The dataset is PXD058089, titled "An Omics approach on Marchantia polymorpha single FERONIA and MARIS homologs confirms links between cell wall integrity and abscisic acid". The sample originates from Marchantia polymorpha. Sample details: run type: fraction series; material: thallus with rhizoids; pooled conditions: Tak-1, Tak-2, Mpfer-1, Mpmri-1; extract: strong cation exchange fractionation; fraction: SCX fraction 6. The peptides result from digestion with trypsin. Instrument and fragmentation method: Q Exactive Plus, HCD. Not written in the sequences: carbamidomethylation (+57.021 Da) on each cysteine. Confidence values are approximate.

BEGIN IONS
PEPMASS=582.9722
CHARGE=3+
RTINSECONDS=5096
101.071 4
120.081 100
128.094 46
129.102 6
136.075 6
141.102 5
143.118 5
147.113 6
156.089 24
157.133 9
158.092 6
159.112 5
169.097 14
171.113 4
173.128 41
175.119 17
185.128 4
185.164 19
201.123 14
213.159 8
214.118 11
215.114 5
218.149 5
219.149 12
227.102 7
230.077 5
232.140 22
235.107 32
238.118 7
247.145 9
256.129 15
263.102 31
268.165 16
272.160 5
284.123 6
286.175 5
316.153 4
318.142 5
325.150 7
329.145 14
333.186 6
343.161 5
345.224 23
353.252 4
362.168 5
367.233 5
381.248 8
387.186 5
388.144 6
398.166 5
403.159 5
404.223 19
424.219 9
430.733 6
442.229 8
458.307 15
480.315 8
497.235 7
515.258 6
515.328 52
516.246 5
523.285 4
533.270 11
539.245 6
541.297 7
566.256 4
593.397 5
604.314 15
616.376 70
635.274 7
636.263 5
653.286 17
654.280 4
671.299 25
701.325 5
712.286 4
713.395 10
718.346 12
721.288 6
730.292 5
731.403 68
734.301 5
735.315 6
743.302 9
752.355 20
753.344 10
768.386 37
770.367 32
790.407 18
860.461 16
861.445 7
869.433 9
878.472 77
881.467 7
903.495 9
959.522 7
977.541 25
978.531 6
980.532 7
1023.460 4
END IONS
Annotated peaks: 175.119 [y1 +R], 232.140 [y2 +G], 345.224 [y3 +I], 458.307 [y4 +L], 515.328 [y5 +G], 616.376 [y6 +T], 731.403 [y7 +D], 878.472 [y8 +F], 977.541 [y9 +V], 214.118 [b2 +VN], 329.145 [b3 +D], 497.235 [b5 +PA], 671.299 [b7 +SS], 770.367 [b8 +V], 869.433 [b9 +V], 158.092 [y1-NH3], 215.114 [y2-NH3], 713.395 [y7-H2O], 860.461 [y8-H2O], 861.445 [y8-NH3], 430.733 [y8-H2O 2+], 959.522 [y9-H2O], 566.256 [b6-H2O], 653.286 [b7-H2O], 752.355 [b8-H2O], 753.344 [b8-NH3], 141.102 [PA-CO internal], 143.118 [GL-CO internal], 169.097 [PA internal], 171.113 [GL internal], 219.149 [VF-CO internal], 230.077 [ND internal], 235.107 [FD-CO internal], 238.118 [PAS-H2O internal], 247.145 [VF internal], 256.129 [PAS internal], 263.102 [FD internal], 268.165 [SVV-H2O internal], 272.160 [TGL internal], 284.123 [DPA internal], 286.175 [SVV internal], 343.161 [PASS internal], 362.168 [VFD internal], 387.186 [DTGL internal], 398.166 [NDPA internal], 442.229 [PASSV internal], 541.297 [PASSVV internal], 120.081 [imm. F]
Proposed peptide: VNDPASSVVFDTGLIGR
Confidence in the match: secure, 99%
Chemical formula: C76H123N21O26 | Theoretical neutral mass: 1745.8948 Da | Error: -0.0 ppm | Share of listed intensity explained: 64% | Source protein: rhamnogalacturonan endolyase (AXG93_731s1150, A0A176VQJ8) | Location: 562-578 | Residues the ladder does not order: V1-N2, P4-A5